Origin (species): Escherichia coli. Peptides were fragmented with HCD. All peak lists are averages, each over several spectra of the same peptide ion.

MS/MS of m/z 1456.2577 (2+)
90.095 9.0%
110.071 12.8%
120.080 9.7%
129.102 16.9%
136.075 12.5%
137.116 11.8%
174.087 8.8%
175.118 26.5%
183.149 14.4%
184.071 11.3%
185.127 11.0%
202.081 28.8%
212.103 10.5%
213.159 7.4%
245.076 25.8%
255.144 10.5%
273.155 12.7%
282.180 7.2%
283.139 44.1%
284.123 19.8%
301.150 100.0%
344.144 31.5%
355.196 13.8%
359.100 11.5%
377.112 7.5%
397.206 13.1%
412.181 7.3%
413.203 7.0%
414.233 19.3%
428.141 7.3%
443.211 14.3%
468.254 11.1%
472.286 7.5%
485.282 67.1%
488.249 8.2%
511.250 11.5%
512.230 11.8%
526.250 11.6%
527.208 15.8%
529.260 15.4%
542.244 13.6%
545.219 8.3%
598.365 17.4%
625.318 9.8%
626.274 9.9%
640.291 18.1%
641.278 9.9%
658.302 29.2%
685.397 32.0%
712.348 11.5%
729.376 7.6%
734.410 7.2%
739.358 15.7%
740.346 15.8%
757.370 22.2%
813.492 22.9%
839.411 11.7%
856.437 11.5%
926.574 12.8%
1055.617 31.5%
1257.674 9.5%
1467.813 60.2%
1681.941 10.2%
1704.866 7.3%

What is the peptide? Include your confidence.
  NSVIDEVVVC[Carbamidomethyl]DTIPLSDEIKSLPNVR - 0.99

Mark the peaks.
- 301.15: b3
- 485.28: y4
- 1467.81: y13
- 283.14: b3-H2O
- 685.40: y6
- 1055.62: y9
- 344.14: DEV internal
- 658.30: b6
- 202.08: b2
- 175.12: y1
- 245.08: DE internal
- 813.49: y7
- 757.37: b7
- 284.12: b3-NH3
- 414.23: b4
- 640.29: b6-H2O
- 598.37: y5
- 740.35: b7-NH3
- 739.36: b7-H2O
- 529.26: b5
- 443.21: DEVV internal
- 542.24: PLSDE internal
- 397.21: b4-NH3
- 926.57: y8
- 273.16: a3
- 512.23: b5-NH3
- 839.41: b8-NH3
- 359.10: C[Carbamidomethyl]DT-H2O internal
- 511.25: b5-H2O
- 856.44: b8
- 184.07: b2-H2O
- 468.25: y4-NH3
- 212.10: PN internal
- 1681.94: y15
- 641.28: b6-NH3
- 1257.67: y11
- 174.09: a2
- 729.38: a7
- 377.11: C[Carbamidomethyl]DT internal
- 213.16: VI internal
- 734.41: y13(2+)
- 413.20: PLSD internal